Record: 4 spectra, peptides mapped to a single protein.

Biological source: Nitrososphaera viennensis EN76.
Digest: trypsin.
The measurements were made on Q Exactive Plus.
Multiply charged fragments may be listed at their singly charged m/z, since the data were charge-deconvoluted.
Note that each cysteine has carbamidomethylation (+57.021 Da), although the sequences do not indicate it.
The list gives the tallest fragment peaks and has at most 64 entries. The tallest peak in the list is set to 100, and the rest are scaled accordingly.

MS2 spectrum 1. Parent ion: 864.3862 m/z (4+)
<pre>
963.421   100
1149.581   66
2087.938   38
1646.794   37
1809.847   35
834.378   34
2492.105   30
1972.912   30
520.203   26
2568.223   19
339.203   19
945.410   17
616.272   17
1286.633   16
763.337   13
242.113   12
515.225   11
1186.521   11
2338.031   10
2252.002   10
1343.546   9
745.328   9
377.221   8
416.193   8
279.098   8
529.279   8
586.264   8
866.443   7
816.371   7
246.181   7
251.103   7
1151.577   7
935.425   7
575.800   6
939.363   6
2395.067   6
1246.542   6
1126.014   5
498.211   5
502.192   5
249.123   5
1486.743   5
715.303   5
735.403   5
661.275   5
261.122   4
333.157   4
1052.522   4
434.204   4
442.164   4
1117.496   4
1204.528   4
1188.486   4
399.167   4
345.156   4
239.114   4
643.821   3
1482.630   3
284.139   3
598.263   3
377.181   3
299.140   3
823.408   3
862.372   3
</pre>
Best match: TFEHTFAEPGSYDYYCSLHPWMTGTVMVK, probability 99%
Annotation:
<pre>
963.421   100 "b8"
1149.581   66 "y10"
2087.938   38 "y17"
1646.794   37 "y14"
1809.847   35 "y15"
834.378   34 "b7"
2492.105   30 "y21"
1972.912   30 "y16"
520.203   26 "int(PGSYD)"
2568.223   19 "unknown"
339.203   19 "unknown"
945.410   17 "b8-H2O"
616.272   17 "b5"
1286.633   16 "y11"
763.337   13 "b6"
242.113   12 "int(PGS)"
515.225   11 "b4"
1186.521   11 "b11-H2O"
2338.031   10 "y19"
2252.002   10 "unknown"
1343.546   9 "unknown"
745.328   9 "b6-H2O"
377.221   8 "y3"
416.193   8 "unknown"
279.098   8 "int(YD)"
529.279   8 "unknown"
586.264   8 "unknown"
866.443   7 "y8"
816.371   7 "b7-H2O"
246.181   7 "y2"
251.103   7 "int(SY)"
1151.577   7 "unknown"
935.425   7 "a8"
575.800   6 "unknown"
939.363   6 "unknown"
2395.067   6 "y20"
1246.542   6 "unknown"
1126.014   5 "y18++"
498.211   5 "int(CSLH)"
502.192   5 "unknown"
249.123   5 "b2"
1486.743   5 "y13"
715.303   5 "unknown"
735.403   5 "y7"
661.275   5 "unknown"
261.122   4 "unknown"
333.157   4 "unknown"
1052.522   4 "y9"
434.204   4 "unknown"
442.164   4 "int(YDY)"
1117.496   4 "b10"
1204.528   4 "b11"
1188.486   4 "unknown"
399.167   4 "unknown"
345.156   4 "unknown"
239.114   4 "int(HT)"
643.821   3 "y11++"
1482.630   3 "b13"
284.139   3 "int(PW)"
598.263   3 "b5-H2O"
377.181   3 "unknown"
299.140   3 "unknown"
823.408   3 "unknown"
862.372   3 "unknown"
</pre>

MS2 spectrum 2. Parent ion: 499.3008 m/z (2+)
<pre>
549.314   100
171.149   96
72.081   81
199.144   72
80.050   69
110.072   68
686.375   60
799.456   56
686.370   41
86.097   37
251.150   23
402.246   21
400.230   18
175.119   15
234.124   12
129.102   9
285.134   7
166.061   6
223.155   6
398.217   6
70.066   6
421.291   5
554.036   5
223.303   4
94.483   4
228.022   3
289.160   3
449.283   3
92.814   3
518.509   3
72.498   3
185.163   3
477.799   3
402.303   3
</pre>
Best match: VVLHFINR, probability 99%
Annotation:
<pre>
549.314   100 "y4"
171.149   96 "a2"
72.081   81 "imm. V"
199.144   72 "b2"
80.050   69 "unknown"
110.072   68 "imm. H"
686.375   60 "y5"
799.456   56 "y6"
686.370   41 "unknown"
86.097   37 "imm. L/I"
251.150   23 "int(LH)"
402.246   21 "y3"
400.230   18 "y6++"
175.119   15 "y1"
234.124   12 "unknown"
129.102   9 "unknown"
285.134   7 "int(HF)"
166.061   6 "unknown"
223.155   6 "int(LH-CO)"
398.217   6 "int(LHF)"
70.066   6 "unknown"
421.291   5 "a4"
554.036   5 "unknown"
223.303   4 "unknown"
94.483   4 "unknown"
228.022   3 "unknown"
289.160   3 "y2"
449.283   3 "b4"
92.814   3 "unknown"
518.509   3 "unknown"
72.498   3 "unknown"
185.163   3 "unknown"
477.799   3 "unknown"
402.303   3 "unknown"
</pre>

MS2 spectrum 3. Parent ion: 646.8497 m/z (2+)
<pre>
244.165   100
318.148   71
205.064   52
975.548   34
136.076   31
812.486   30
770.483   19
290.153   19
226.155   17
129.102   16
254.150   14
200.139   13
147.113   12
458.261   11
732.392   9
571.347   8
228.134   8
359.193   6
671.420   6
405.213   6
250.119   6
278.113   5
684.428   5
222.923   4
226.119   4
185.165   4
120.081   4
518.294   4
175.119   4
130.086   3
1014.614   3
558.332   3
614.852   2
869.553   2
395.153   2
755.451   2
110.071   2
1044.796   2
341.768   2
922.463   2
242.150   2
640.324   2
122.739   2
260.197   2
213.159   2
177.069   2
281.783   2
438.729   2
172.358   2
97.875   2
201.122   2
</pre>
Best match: M(+15.99)GLYGALIVDPK, probability 99%
Annotation:
<pre>
244.165   100 "y2"
318.148   71 "b3"
205.064   52 "b2"
975.548   34 "y9"
136.076   31 "imm. Y"
812.486   30 "y8"
770.483   19 "unknown"
290.153   19 "a3"
226.155   17 "y2-H2O"
129.102   16 "y1-H2O"
254.150   14 "b3-CH4SO"
200.139   13 "unknown"
147.113   12 "y1"
458.261   11 "y4"
732.392   9 "unknown"
571.347   8 "y5"
228.134   8 "unknown"
359.193   6 "y3"
671.420   6 "unknown"
405.213   6 "int(LYGA)"
250.119   6 "unknown"
278.113   5 "unknown"
684.428   5 "y6"
222.923   4 "unknown"
226.119   4 "unknown"
185.165   4 "int(IV-CO)"
120.081   4 "unknown"
518.294   4 "unknown"
175.119   4 "unknown"
130.086   3 "y1-NH3"
1014.614   3 "unknown"
558.332   3 "unknown"
614.852   2 "precursor-CH4SO++"
869.553   2 "unknown"
395.153   2 "unknown"
755.451   2 "unknown"
110.071   2 "unknown"
1044.796   2 "unknown"
341.768   2 "unknown"
922.463   2 "unknown"
242.150   2 "int(GAL)"
640.324   2 "unknown"
122.739   2 "unknown"
260.197   2 "unknown"
213.159   2 "int(IV)"
177.069   2 "a2"
281.783   2 "unknown"
438.729   2 "unknown"
172.358   2 "unknown"
97.875   2 "unknown"
201.122   2 "unknown"
</pre>

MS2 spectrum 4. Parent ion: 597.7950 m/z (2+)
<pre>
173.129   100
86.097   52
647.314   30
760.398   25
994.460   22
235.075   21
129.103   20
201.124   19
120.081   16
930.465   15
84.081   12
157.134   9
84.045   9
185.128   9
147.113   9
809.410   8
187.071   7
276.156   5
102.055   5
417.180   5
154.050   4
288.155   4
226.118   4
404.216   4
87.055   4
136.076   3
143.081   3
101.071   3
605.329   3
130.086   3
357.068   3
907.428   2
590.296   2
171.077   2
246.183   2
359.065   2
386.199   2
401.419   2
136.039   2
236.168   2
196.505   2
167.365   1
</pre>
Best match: SISM(+15.99)IGWQEK, probability 99%
Annotation:
<pre>
173.129   100 "a2"
86.097   52 "imm. L/I"
647.314   30 "y5"
760.398   25 "y6"
994.460   22 "y8"
235.075   21 "int(SM(+15.99))"
129.103   20 "y1-H2O"
201.124   19 "b2"
120.081   16 "unknown"
930.465   15 "y8-CH4SO"
84.081   12 "imm. K-NH3"
157.134   9 "unknown"
84.045   9 "imm. E-H2O"
185.128   9 "unknown"
147.113   9 "y1"
809.410   8 "unknown"
187.071   7 "unknown"
276.156   5 "y2"
102.055   5 "imm. E"
417.180   5 "b4-H2O"
154.050   4 "unknown"
288.155   4 "b3"
226.118   4 "unknown"
404.216   4 "y3"
87.055   4 "unknown"
136.076   3 "unknown"
143.081   3 "unknown"
101.071   3 "imm. Q"
605.329   3 "unknown"
130.086   3 "y1-NH3"
357.068   3 "unknown"
907.428   2 "y7"
590.296   2 "y4"
171.077   2 "unknown"
246.183   2 "unknown"
359.065   2 "unknown"
386.199   2 "y3-H2O"
401.419   2 "unknown"
136.039   2 "unknown"
236.168   2 "unknown"
196.505   2 "unknown"
167.365   1 "unknown"
</pre>

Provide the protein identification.
Copper-containing nitrite reductase (NVIE_019250, A0A060HHW1).

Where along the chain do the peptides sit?
VVLHFINR (96-103), MGLYGALIVDPK (160-171), SISMIGWQEK (319-328), TFEHTFAEPGSYDYYCSLHPWMTGTVMVK (440-468).

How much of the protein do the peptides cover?
13% (59 of 468 residues).